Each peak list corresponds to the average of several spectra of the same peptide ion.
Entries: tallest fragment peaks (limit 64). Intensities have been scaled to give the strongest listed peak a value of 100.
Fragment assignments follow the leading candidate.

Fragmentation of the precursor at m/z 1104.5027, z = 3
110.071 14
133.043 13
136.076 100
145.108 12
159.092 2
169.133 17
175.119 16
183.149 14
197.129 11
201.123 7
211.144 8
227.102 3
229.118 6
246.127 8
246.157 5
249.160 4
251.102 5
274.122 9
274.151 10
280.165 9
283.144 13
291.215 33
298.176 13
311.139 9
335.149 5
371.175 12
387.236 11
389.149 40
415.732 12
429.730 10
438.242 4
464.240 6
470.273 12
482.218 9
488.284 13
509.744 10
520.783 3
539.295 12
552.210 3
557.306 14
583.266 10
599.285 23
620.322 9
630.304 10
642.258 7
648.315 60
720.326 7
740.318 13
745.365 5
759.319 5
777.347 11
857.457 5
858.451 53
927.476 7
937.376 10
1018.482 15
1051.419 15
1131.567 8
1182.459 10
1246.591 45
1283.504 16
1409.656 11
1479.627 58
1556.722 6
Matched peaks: 175.119 = y1; 335.149 = y2; 482.218 = y3; 583.266 = y4; 720.326 = y5; 777.347 = y6; 937.376 = y7; 1051.419 = y8; 1182.459 = y9; 1283.504 = y10; 642.258 = y10++; 1479.627 = y12; 740.318 = y12++; 274.151 = b1; 387.236 = b2; 488.284 = b3; 648.315 = b4; 745.365 = b5; 858.451 = b6; 1018.482 = b7; 1131.567 = b8; 1246.591 = b9; 1409.656 = b10; 1556.722 = b11; 470.273 = b3-H2O; 630.304 = b4-H2O; 246.157 = a1; 620.322 = a4; 169.133 = int PV-CO; 183.149 = int PI-CO; 197.129 = int PV; 201.123 = int VT; 211.144 = int PI; 229.118 = int LD; 246.127 = int IC[Carbamidomethyl]-CO; 274.122 = int IC[Carbamidomethyl]; 280.165 = int PVT-H2O; 283.144 = int YF-CO; 298.176 = int PVT; 311.139 = int YF; 371.175 = int C[Carbamidomethyl]PI; 389.149 = int C[Carbamidomethyl]LD; 552.210 = int C[Carbamidomethyl]LDY; 599.285 = int PIC[Carbamidomethyl]LD; 110.071 = Imm-H; 133.043 = Imm-C(cam); 136.076 = Imm-Y; 145.108 = tag ion
Candidates, best first: {"[iTRAQ4plex]-ELTC[Carbamidomethyl]PIC[Carbamidomethyl]LDYFYLPVTMNC[Carbamidomethyl]GHTFC[Carbamidomethyl]R": "almost certain"}
Modified residues: an iTRAQ 4-plex tag on the N-terminus, carbamidomethylation on C4, carbamidomethylation on C7, carbamidomethylation on C19 and carbamidomethylation on C24
Elemental formula: C143[13C]3H219N36[15N]O41S5
Order not shown by the fragments: Y12-L13, P14-V15

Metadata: The specimen is from Plasmodium falciparum. Which fragmentation method? HCD.